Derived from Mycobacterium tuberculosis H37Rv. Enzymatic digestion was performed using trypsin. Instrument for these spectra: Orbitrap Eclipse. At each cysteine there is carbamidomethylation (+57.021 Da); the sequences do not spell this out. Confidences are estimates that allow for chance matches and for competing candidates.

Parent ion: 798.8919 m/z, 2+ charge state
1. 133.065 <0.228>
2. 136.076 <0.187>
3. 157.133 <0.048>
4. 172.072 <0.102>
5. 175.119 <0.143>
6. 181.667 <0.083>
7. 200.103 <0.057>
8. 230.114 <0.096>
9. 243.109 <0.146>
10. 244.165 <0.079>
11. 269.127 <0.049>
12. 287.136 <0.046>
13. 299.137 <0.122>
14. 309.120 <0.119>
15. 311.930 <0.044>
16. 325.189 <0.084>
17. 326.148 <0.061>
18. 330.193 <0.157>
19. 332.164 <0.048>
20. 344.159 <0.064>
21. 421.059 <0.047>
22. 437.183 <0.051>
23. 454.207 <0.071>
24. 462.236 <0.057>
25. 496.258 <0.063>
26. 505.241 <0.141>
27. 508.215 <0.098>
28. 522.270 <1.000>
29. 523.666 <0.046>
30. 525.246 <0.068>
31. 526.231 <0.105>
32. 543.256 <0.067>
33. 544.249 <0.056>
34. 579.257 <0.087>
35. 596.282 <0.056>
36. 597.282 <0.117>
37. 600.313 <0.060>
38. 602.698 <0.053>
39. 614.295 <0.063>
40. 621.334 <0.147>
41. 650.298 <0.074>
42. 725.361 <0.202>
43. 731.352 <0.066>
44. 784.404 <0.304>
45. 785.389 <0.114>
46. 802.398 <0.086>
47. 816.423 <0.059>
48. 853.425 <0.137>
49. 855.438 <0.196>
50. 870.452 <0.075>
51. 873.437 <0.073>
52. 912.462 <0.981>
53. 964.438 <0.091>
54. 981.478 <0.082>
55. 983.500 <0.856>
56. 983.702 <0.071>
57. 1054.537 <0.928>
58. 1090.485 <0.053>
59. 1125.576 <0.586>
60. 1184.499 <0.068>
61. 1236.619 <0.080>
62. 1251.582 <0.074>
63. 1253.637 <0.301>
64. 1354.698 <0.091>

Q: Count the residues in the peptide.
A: It contains 16 residues.

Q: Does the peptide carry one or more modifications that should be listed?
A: No modification to report.

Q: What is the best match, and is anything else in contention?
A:
1. GNATQAAAGAYVPYSR - confident

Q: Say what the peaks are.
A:
522.27 y4
912.46 y8
1054.54 y10
983.50 y9
1125.58 y11
784.40 y6
1253.64 y12
855.44 y7
136.08 imm Y
621.33 y5
243.11 b3
175.12 y1
505.24 y4-NH3
526.23 b6-NH3
172.07 b2
230.11 int. TQ
1354.70 y13
1236.62 y12-NH3
454.21 b5-H2O
525.25 b6-H2O
543.26 b6
344.16 b4
614.30 b7
326.15 b4-H2O
200.10 int. QA
596.28 b7-H2O
269.13 int. NAT-H2O
287.14 int. NAT